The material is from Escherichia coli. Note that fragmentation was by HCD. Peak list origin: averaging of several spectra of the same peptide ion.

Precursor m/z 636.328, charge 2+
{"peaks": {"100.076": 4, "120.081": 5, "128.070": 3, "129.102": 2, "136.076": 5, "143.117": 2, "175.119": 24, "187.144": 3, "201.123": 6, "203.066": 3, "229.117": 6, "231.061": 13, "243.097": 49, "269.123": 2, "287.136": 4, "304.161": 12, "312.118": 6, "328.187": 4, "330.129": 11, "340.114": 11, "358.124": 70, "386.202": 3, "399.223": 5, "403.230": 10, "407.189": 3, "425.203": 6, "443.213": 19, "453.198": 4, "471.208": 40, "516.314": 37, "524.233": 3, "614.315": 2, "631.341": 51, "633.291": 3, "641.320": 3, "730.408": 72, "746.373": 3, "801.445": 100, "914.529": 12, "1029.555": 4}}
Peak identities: 175.119 is y1 | 304.161 is y2 | 403.230 is y3 | 516.314 is y4 | 631.341 is y5 | 730.408 is y6 | 801.445 is y7 | 914.529 is y8 | 1029.555 is y9 | 128.070 is b1 | 243.097 is b2 | 358.124 is b3 | 471.208 is b4 | 641.320 is b6 | 287.136 is y2-NH3 | 386.202 is y3-NH3 | 614.315 is y5-NH3 | 340.114 is b3-H2O | 453.198 is b4-H2O | 524.233 is b5-H2O | 100.076 is a1 | 330.129 is a3 | 443.213 is a4 | 201.123 is internal DL-CO | 203.066 is internal DD-CO | 229.117 is internal DL | 231.061 is internal DD | 328.187 is internal VDL | 399.223 is internal DLAV
Sequence: [Formyl]-VDDLAVDLVER
Confidence in the match: confident
Modified residues: formylation on the N-terminus
Chemical formula: C54H90N14O21
Matched intensity: 93%
Cleavages seen: 10 of 10